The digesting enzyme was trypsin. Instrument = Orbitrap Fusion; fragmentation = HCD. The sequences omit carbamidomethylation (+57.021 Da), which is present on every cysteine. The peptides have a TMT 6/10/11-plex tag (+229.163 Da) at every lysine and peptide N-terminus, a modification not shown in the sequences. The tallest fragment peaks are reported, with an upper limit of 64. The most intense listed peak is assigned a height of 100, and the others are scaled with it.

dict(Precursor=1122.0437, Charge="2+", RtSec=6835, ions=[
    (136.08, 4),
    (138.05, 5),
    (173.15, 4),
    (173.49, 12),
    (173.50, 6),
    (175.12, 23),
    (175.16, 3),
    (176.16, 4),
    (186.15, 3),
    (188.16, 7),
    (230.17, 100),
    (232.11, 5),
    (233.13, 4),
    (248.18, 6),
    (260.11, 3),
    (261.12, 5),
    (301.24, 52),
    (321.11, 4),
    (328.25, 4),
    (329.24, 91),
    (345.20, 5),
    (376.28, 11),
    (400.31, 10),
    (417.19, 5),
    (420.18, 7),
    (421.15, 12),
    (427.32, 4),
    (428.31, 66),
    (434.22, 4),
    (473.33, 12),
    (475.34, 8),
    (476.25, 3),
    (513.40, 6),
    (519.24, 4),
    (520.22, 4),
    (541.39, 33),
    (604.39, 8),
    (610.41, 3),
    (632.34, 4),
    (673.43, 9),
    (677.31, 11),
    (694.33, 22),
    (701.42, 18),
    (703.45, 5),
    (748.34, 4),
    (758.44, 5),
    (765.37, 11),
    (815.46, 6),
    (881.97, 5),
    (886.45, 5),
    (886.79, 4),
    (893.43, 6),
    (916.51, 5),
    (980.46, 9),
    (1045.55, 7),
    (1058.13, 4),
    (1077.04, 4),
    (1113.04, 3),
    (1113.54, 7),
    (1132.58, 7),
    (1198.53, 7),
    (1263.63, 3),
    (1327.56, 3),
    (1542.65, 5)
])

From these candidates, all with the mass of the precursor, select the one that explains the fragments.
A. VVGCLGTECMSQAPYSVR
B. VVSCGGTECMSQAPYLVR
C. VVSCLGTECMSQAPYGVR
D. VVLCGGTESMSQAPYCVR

Choice D (VVLCGGTESMSQAPYCVR). Per candidate, the matched b and y ions number 9 for A, 4 for B, 3 for C and 18 for D.

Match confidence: firm, 99%
Assignments: 136.08: imm Y; 175.12: y1; 230.17: intact tag; 232.11: int. CV-28; 233.13: int. PY-28; 260.11: int. CV; 261.12: int. PY; 301.24: a1; 329.24: b1; 400.31: a2; 417.19: y3-17; 421.15: int. PYC; 428.31: b2; 434.22: y3; 513.40: a3; 520.22: int. PYCV; 541.39: b3; 673.43: a4; 677.31: y5-17; 694.33: y5; 701.42: b4; 748.34: y6-17; 758.44: b5; 765.37: y6; 815.46: b6; 893.43: y7; 916.51: b7; 980.46: y8; 1045.55: b8; 1113.04: precursor-18^2; 1113.54: precursor-17^2; 1132.58: b9; 1198.53: y10; 1263.63: b10; 1542.65: y14